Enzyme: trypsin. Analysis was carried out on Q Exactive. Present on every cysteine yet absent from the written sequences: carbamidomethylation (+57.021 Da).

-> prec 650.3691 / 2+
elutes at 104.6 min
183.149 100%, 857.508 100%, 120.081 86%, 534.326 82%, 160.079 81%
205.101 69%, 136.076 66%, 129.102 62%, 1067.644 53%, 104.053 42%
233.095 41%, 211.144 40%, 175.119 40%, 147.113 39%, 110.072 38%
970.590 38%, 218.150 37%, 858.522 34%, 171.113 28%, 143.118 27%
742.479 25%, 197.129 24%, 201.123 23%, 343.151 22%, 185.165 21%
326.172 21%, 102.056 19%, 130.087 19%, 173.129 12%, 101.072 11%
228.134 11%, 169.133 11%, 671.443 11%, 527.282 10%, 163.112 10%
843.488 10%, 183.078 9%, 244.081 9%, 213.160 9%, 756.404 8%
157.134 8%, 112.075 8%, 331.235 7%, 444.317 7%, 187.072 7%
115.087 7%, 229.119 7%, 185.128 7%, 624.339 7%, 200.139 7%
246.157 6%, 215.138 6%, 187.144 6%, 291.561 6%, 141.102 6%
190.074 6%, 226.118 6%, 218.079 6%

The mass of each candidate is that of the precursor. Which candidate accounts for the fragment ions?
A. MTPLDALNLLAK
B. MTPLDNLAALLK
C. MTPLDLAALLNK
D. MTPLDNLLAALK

Option A. Tally of matched b and y ions: 11 for A, 8 for B, 7 for C and 8 for D.

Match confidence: confident
Identified fragments:
| m/z | ion |
|---|---|
| 857.508 | y8 |
| 534.326 | y10(2+) |
| 205.101 | a2 |
| 129.102 | y1-H2O |
| 1067.644 | y10 |
| 104.053 | Imm-M |
| 233.095 | b2 |
| 147.113 | y1 |
| 970.590 | y9 |
| 218.150 | y2 |
| 742.479 | y7 |
| 201.123 | y2-NH3 |
| 326.172 | int. PLD |
| 130.087 | y1-NH3 |
| 671.443 | y6 |
| 331.235 | y3 |
| 444.317 | y4 |
| 200.139 | y2-H2O |